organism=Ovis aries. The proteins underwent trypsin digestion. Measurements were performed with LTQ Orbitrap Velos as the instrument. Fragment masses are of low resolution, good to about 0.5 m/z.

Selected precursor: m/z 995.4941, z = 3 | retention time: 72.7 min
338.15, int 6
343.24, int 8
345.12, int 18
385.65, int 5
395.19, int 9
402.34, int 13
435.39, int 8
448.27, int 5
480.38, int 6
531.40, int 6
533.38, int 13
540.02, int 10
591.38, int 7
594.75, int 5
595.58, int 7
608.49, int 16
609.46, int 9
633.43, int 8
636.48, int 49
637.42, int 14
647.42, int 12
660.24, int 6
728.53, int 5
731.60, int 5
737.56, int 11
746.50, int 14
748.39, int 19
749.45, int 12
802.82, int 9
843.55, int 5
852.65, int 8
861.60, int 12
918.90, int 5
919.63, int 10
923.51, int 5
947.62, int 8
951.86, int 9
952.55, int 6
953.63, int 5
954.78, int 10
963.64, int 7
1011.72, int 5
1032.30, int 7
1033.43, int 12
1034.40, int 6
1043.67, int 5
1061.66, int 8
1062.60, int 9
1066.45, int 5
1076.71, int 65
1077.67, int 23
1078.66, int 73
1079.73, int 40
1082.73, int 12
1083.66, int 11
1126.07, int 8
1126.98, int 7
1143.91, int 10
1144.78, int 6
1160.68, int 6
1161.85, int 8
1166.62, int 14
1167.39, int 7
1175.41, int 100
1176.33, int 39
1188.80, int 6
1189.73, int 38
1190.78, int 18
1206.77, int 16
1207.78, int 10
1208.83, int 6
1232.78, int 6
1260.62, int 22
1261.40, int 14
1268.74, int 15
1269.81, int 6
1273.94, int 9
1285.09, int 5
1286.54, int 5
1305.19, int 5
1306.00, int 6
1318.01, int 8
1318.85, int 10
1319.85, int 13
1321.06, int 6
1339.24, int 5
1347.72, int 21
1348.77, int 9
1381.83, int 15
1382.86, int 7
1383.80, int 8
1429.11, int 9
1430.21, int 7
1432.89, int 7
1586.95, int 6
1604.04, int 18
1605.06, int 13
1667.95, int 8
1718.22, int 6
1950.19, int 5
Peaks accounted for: 402.34 y_4; 533.38 y_5 +M; 647.42 y_6 +N; 748.39 y_7 +T; 861.60 y_8 +L; 1076.71 y_10 +SQ; 1189.73 y_11 +I; 595.58 y_11 2+; 1432.89 y_13 +DK; 1604.04 y_15 +GN; 802.82 y_15 2+; 1175.41 y_21 2+; 1260.62 y_23 2+ +GI; 1429.11 y_25 2+ +YC[Propionamide]; 636.48 b_5; 919.63 b_8 +PGE; 1082.73 b_9 +Y; 1268.74 b_10 +W; 1381.83 b_11 +L; 1667.95 b_14 +GND; 1062.60 b_18 2+; 746.50 b_19 3+ +L; 843.55 y_8-H2O; 1586.95 y_15-NH3; 448.27 b_3-H2O; 1160.68 b_20-H2O 2+; 608.49 a_5; 637.42 b_5 M+1; 749.45 y_7 M+1; 1077.67 y_10 M+1; 1190.78 y_11 M+1; 1269.81 b_10 M+1; 1382.86 b_11 M+1; 1605.06 y_15 M+1
Proposed peptide: KYC[Propionamide]GIPGEYWLGNDKISQLTNMGPTK (prob. 0.70); alternatively other (prob. 0.30)